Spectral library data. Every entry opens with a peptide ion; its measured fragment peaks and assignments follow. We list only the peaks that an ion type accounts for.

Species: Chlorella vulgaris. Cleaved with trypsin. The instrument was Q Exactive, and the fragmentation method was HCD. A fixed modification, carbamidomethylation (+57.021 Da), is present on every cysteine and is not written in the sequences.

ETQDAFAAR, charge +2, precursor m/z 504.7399
101.071	800 <Imm-Q>
102.055	308 <a1>
120.081	961 <Imm-F>
158.093	278 <y1-NH3>
175.119	999 <y1>
203.102	218 <a2>
213.087	438 <b2-H2O>
229.129	156 <y2-NH3>
246.155	321 <y2>
317.193	693 <y3>
341.146	144 <b3-H2O>
380.690	301 <y7-H2O^2>
456.170	305 <b4-H2O>
464.261	838 <y4>
535.297	796 <y5>
650.326	924 <y6>
761.359	326 <y7-NH3>
778.386	435 <y7>
Probability correct: 0.99